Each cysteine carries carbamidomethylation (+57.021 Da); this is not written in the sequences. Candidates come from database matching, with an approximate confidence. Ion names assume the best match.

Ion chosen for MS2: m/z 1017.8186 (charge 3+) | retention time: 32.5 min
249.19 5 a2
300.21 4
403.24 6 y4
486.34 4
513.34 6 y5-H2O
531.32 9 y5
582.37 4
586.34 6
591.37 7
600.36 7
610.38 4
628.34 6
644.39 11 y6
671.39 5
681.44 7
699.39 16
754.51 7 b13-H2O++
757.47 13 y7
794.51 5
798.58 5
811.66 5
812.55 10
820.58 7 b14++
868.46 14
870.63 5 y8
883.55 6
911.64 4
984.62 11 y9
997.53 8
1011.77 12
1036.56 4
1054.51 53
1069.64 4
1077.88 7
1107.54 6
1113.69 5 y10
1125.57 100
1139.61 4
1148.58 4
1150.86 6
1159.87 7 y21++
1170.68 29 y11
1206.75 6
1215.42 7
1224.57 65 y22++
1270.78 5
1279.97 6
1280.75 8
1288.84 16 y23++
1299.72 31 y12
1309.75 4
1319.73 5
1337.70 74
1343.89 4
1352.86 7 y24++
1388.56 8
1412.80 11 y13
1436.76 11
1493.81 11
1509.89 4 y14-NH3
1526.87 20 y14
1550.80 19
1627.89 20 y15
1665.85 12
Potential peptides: {"EFAKEEYGGFEHTNIEGENLLIQGGNR": "99%"}
Molecular formula: C133H199N37O46 | Calculated monoisotopic mass: 3050.4370 Da | Error: -1.0 ppm | Cleavages seen: 16 of 26 | Neutral mass: 3050.434 Da

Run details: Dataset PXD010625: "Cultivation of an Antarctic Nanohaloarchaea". Experimental condition: run type: fraction series; organism: Candidatus Nanohaloarchaeum antarcticus with Halorubrum lacusprofundi (enrichment co-culture); material: cells (whole cell protein extract); extract: SDS-PAGE gel slice, in-gel trypsin digest; fraction: gel slice 95-175 kDa. enzyme=trypsin. MS instrument: Orbitrap Fusion Lumos. Fragments were measured at unit resolution, so match them within 0.5 m/z.